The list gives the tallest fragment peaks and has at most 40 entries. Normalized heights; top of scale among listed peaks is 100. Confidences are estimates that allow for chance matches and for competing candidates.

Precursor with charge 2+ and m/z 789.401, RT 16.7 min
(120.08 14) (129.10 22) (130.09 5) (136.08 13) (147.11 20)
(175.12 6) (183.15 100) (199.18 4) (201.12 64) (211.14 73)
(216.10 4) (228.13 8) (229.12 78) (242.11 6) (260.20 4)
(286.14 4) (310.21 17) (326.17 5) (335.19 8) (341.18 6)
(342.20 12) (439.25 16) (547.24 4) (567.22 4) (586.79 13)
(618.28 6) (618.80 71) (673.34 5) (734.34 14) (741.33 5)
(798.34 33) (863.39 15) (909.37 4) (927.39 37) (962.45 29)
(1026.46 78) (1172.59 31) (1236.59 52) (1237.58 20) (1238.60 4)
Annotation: 183.15 = internal LP-CO, 229.12 = b2+, 1026.46 = y9+, 211.14 = internal LP, 618.80 = y11++, 201.12 = a2+, 1236.59 = y11+, 927.39 = y8+, 798.34 = y7+, 1172.59 = y11-CH4SO+, 962.45 = y9-CH4SO+, 129.10 = y1-H2O+, 147.11 = y1+, 310.21 = internal PIV, 439.25 = b4+, 863.39 = y8-CH4SO+, 734.34 = y7-CH4SO+, 342.20 = b3+, 335.19 = y3+, 130.09 = y1-NH3+, 741.33 = y6+, 909.37 = y8-H2O+, 286.14 = internal VEG
Match: DLLPIVEGC(cam)M(ox)VSTK, firm
PTMs: carbamidomethylation on C9 and oxidation on M10; Molecular formula: C67H116N16O23S2; Monoisotopic mass: 1576.7841 Da; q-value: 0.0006; From protein: ATP-dependent protease ATPase subunit HslU (DDB_G0288593, Q54IQ2); Protein positions: 531-544; Measured neutral mass: 1576.787 Da

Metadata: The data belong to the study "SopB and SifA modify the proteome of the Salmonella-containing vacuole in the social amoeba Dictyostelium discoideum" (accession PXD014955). Species in the dataset: Dictyostelium discoideum and Salmonella enterica subsp. enterica serovar Typhimurium str. 14028S. Conditions of this sample: fraction: gel slice 4. Protein cleavage by trypsin. Instrument: Q Exactive (fragmentation by HCD).